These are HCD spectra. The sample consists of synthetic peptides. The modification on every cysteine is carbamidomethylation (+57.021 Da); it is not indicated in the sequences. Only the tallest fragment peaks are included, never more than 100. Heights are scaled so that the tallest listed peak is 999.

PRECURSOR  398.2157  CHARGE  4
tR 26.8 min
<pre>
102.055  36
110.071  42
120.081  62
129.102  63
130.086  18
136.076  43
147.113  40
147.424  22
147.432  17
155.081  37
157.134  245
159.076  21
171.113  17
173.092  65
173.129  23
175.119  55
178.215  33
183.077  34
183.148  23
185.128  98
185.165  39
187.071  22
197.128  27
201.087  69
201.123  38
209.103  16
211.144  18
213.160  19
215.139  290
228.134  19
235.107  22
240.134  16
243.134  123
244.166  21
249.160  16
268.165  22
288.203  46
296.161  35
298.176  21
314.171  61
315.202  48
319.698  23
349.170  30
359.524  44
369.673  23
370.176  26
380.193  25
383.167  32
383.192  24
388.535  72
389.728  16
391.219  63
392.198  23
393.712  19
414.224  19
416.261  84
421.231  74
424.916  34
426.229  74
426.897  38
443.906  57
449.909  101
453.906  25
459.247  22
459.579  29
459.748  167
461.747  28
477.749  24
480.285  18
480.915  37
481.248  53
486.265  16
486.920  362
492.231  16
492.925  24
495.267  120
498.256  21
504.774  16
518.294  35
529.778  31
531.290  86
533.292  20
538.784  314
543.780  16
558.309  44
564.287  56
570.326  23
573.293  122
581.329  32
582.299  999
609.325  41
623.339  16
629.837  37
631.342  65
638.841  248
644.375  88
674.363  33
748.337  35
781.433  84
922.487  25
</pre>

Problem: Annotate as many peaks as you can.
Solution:
175.12 y1
288.20 y2
416.26 y3
531.29 y4
644.38 y5
781.43 y6
391.22 y6²⁺
459.75 y7²⁺
495.27 y8²⁺
538.78 y9²⁺
359.52 y9³⁺
582.30 y10²⁺
388.54 y10³⁺
638.84 y11²⁺
426.23 y11³⁺
674.36 y12²⁺
449.91 y12³⁺
492.93 y13³⁺
243.13 b2
314.17 b3
392.20 b11³⁺
486.27 y8-H2O²⁺
529.78 y9-H2O²⁺
573.29 y10-H2O²⁺
629.84 y11-H2O²⁺
296.16 b3-H2O
215.14 a2
393.71 parent-H2O⁴⁺
157.13 internal AL-CO
159.08 internal SA
173.09 internal EA-CO
173.13 internal LS-CO
183.08 internal EA-H2O
185.13 internal AL
201.09 internal EA
201.12 internal LS
209.10 internal AH
383.17 internal SSAH
459.25 internal AHHL
102.06 E immonium
110.07 H immonium

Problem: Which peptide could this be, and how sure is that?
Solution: LEALSSAHHLDQIR (99%)